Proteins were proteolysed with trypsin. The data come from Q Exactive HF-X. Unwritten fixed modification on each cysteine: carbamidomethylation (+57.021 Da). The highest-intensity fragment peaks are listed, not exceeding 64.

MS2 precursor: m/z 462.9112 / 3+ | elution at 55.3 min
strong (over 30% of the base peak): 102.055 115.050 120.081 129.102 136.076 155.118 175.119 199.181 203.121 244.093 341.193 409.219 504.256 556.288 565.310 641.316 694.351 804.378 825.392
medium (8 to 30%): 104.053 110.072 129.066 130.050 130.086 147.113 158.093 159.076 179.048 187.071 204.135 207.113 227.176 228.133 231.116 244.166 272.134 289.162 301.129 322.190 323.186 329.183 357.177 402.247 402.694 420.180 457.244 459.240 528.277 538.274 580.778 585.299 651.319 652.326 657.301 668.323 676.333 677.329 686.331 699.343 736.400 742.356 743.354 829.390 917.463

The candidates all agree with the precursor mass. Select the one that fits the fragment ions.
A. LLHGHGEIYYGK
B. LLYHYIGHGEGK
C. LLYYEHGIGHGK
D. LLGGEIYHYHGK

D fits best.

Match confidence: 99%
Ion assignments:
  147.113 y1
  204.135 y2
  341.193 y3
  504.256 y4
  641.316 y5
  804.378 y6
  402.694 y6^2
  917.463 y7
  459.240 y7^2
  580.778 y10^2
  227.176 b2
  129.102 y1-18
  130.086 y1-17
  323.186 y3-18
  199.181 a2
  228.133 internal LGG
  244.093 internal GGE
  357.177 internal LGGE
  102.055 immonium E
  110.072 immonium H
  136.076 immonium Y
Likely also present: KAEAGAGGGEFSFR (3+, m/z 461.89): y1 175.119, y2 322.190, b3 329.183, y3 409.219, b5 457.244, b6 528.277, y4 556.288, b7 585.299, b9 699.343, y6 742.356